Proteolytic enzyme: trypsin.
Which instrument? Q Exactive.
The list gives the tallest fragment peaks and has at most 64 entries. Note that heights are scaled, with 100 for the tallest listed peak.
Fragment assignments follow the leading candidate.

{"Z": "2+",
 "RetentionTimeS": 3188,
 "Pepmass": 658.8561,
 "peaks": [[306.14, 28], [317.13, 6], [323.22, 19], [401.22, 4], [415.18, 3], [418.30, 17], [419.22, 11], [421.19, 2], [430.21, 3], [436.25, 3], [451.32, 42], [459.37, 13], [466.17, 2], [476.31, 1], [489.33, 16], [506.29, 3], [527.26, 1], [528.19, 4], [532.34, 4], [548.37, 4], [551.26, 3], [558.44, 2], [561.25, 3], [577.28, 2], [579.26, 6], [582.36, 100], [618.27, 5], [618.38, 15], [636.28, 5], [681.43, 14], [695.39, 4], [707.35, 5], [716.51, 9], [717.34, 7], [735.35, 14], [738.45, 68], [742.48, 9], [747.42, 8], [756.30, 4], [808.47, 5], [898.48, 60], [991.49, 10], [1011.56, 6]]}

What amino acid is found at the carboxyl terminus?
Lysine (K).

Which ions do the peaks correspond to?
306.14: b3 | 317.13: C(cam)GV internal | 401.22: b4-H2O | 419.22: b4 | 421.19: FLC(cam) internal | 430.21: LC(cam)GV internal | 451.32: y1 | 506.29: y6++ | 551.26: a5 | 561.25: b5-H2O | 579.26: b5 | 582.36: y2 | 618.27: b6-H2O | 636.28: b6 | 681.43: y3 | 707.35: a7 | 717.34: b7-H2O | 735.35: b7 | 738.45: y4 | 898.48: y5 | 1011.56: y6

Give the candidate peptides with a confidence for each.
#1 SAFLC(cam)GVMK(tmtpro): 99%

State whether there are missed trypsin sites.
There are none.

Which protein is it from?
Heterogeneous nuclear ribonucleoprotein Q (SYNCRIP, O60506), residues 92 to 100; the same sequence is also encoded elsewhere (other genes: 1).

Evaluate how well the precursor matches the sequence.
That is an error of +1.8 ppm, since the calculated m/z is 658.8549.

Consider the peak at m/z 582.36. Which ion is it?
m/z 582.36 = y2; the last 2 residues (MK), charge 1+.